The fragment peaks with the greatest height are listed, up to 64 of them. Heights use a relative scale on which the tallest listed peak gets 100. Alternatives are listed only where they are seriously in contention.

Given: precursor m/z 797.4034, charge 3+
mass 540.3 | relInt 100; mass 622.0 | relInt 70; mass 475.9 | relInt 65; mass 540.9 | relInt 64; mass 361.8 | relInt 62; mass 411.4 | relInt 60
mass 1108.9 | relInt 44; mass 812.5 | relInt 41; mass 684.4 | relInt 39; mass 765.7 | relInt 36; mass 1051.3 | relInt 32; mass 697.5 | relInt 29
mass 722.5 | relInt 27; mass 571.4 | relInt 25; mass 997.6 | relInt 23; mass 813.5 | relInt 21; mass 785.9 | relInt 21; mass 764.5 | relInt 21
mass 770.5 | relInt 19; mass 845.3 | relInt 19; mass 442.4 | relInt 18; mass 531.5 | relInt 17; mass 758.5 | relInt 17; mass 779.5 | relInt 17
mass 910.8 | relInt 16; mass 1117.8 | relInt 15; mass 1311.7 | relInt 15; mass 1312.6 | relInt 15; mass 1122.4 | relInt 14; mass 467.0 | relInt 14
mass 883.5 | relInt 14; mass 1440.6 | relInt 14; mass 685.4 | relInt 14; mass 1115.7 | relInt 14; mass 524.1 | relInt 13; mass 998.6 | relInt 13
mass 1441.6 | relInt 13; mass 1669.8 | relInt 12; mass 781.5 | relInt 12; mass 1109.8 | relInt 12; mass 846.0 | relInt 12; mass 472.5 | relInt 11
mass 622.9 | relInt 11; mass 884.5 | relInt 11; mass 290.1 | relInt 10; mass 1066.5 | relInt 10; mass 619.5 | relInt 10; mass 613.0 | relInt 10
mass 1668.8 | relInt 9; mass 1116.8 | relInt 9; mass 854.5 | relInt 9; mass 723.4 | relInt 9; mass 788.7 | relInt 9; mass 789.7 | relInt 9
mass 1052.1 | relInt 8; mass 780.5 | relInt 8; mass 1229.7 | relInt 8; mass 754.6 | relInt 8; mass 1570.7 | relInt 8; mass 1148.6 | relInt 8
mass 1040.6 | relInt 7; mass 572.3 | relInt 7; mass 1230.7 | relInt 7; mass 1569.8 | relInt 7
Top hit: [TMTpro]-HELQANC[Trioxidation]YEEVK[TMTpro]DR, probability 90%
Modifications: a TMTpro tag on the N-terminus, trioxidation on C7 and a TMTpro tag on K12 | Molecular formula: C88[13C]14H162N24[15N]4O35S | Share of listed intensity explained: 64% | Backbone bonds with an ion: 12 of 13 | From protein: Cofilin-1 (Cfl1, P45592) | Protein positions: 133-146 | Order taken from the database: H1-E2
Ion assignments: 290.1 y2, 361.8 y3^2, 411.4 y4^2, 442.4 b1 or b5^2, 475.9 y5^2, 540.3 y6^2, 571.4 b2, 572.3 b2 13C, 613.0 y7-H2O^2, 622.0 y7^2, 684.4 b3, 685.4 b3 13C, 697.5 y8^2, 722.5 y3, 723.4 y3 13C, 754.6 y9^2, 812.5 b4, 813.5 b4 13C, 883.5 b5, 910.8 y12^2, 997.6 b6, 998.6 b6 13C, 1051.3 b12^2, 1108.9 b13^2, 1148.6 b7, 1311.7 b8, 1312.6 b8 13C, 1440.6 b9, 1441.6 b9 13C, 1569.8 b10, 1570.7 b10 13C, 1668.8 b11

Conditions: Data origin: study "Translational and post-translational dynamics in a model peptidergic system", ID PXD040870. The sample derives from Rattus norvegicus. Experimental condition: strain: Sprague Dawley; material: supraoptic nucleus (neuronal cell bodies); group: treatments mixed within TMT plex: control and 48 h water deprivation; fraction: 12. Protease: trypsin. Spectra were acquired by CID fragmentation; the instrument was Orbitrap Fusion Lumos. Fragment masses are of low resolution, good to about 0.5 m/z.